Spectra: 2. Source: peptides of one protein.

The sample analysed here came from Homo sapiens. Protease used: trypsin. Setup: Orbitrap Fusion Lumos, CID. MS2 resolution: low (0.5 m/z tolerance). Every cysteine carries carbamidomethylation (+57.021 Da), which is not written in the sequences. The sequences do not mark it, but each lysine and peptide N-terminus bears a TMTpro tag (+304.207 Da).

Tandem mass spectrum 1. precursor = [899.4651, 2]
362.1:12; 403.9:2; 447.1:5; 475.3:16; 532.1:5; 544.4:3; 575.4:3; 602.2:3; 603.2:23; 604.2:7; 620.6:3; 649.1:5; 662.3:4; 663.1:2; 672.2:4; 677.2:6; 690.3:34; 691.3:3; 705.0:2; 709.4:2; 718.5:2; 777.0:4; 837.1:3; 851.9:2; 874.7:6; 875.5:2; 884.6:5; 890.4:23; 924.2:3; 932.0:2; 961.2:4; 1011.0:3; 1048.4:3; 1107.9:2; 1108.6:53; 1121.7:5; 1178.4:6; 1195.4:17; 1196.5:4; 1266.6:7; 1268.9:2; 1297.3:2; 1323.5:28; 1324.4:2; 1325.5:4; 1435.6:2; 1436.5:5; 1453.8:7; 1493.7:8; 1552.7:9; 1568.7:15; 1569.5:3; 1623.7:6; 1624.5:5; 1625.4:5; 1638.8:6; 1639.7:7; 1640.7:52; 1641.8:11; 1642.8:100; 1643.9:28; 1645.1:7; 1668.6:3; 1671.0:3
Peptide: GLGASPSSCGFQVAR
Confidence: very strong, 99%
Annotation:
362.1 b1
475.3 b2
575.4 a4
602.2 y5-H2O
603.2 b4 or y5-NH3
672.2 b5-H2O
677.2 y6
690.3 b5
691.3 b5 13C
890.4 p-H2O 2+
924.2 y8
1108.6 y10
1195.4 y11
1196.5 y11 13C
1266.6 y12
1323.5 y13
1324.4 y13 13C
1325.5 b11
1435.6 b12-H2O
1552.7 b13
1623.7 b14

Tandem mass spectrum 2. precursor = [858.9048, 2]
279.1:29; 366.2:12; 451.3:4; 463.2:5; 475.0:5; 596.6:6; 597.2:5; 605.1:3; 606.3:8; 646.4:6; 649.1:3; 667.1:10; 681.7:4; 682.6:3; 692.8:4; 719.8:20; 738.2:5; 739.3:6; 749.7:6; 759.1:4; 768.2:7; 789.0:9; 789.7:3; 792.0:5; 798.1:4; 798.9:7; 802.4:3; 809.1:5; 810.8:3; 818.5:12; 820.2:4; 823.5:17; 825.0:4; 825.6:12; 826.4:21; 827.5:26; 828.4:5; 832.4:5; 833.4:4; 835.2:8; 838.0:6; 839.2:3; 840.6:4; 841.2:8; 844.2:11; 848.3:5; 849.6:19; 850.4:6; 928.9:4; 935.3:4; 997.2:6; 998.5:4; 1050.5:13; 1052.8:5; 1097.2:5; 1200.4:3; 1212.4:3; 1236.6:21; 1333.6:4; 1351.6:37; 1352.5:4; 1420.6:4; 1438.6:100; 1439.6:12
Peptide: SLTNQSDWDSPY
Confidence: very strong, 99%
Annotation:
279.1 y2
366.2 y3
463.2 y4-H2O
606.3 b3
667.1 y5
848.3 b5
849.6 p-H2O 2+
935.3 b6
1050.5 b7
1212.4 y10
1236.6 b8
1333.6 b9-H2O
1351.6 b9
1352.5 b9 13C
1420.6 b10-H2O
1438.6 b10
1439.6 b10 13C

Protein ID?
Synaptopodin 2-like protein (SYNPO2L, Q9H987).

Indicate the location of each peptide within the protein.
SLTNQSDWDSPY (345-356), GLGASPSSCGFQVAR (941-955).

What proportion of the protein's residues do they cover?
27 of 977 residues (3%).